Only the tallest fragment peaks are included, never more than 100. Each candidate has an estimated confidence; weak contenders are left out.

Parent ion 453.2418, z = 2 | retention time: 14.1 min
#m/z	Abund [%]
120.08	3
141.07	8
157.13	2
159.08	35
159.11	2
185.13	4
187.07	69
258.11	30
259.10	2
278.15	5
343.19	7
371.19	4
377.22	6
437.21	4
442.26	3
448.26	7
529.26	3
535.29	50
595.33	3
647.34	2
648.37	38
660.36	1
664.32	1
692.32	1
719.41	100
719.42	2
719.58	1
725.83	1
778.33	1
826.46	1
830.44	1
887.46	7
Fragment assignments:
* 278.15 = y2
* 377.22 = y3
* 448.26 = y4
* 535.29 = y5
* 648.37 = y6
* 719.41 = y7
* 187.07 = b2
* 258.11 = b3
* 371.19 = b4
* 529.26 = b6
* 830.44 = y8-H2O
* 159.08 = a2
Top candidate: GEALSAVMK (firm)
Calculated mass: 904.4688 Da
Precursor mass error: +0.3 ppm
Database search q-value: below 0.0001
Order taken from the database: G1-E2, M8-K9

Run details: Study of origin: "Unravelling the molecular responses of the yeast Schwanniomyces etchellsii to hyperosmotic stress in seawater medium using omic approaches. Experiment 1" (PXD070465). Sample details: organism: Schwanniomyces etchellsii; strain: CECT 11406; material: yeast cells. Protease for the digest: trypsin. Spectrometer: TripleTOF 6600+.